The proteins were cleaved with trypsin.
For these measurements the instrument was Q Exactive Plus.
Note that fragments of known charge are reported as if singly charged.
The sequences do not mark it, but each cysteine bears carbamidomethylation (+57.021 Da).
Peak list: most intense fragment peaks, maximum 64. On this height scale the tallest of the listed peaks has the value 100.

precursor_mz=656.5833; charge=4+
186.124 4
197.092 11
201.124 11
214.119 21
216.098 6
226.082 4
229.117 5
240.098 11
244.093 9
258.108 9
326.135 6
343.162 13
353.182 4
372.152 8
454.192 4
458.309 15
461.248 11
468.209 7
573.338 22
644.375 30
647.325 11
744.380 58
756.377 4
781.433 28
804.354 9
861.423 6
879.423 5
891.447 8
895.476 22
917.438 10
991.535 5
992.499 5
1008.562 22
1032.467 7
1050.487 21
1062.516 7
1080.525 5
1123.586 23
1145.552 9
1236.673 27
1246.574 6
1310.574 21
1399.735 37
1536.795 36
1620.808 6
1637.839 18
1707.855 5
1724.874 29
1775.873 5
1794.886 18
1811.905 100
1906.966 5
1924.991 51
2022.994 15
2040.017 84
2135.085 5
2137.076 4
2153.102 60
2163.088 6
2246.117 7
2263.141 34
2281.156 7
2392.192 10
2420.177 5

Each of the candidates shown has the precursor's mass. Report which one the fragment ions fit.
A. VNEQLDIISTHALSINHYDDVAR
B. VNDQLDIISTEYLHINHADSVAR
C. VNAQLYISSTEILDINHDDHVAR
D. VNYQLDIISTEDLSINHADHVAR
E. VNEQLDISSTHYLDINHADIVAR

Chosen: E (VNEQLDISSTHYLDINHADIVAR).

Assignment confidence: 99%
Fragment matches: a2 186.124, b2-NH3 197.092, int IS 201.124, b2 214.119, int NE-CO 216.098, int NE-H2O 226.082, int LD 229.117, int EQ-H2O 240.098, int NE 244.093, int EQ 258.108, b3-NH3 326.135, b3 343.162, int NEQ 372.152, b4-NH3 454.192, y4 458.309, y5 573.338, y6 644.375, y7 781.433, y8 895.476, y9-NH3 991.535, y9 1008.562, y10 1123.586, y11 1236.673, y12 1399.735, y13 1536.795, y14-NH3 1620.808, y14 1637.839, y15-NH3 1707.855, y15 1724.874, y16-NH3 1794.886, y16 1811.905, y17-H2O 1906.966, y17 1924.991, y18-NH3 2022.994, y18 2040.017, y19-H2O 2135.085, y19 2153.102, y20-H2O 2263.141, y20 2281.156, y21-H2O 2392.192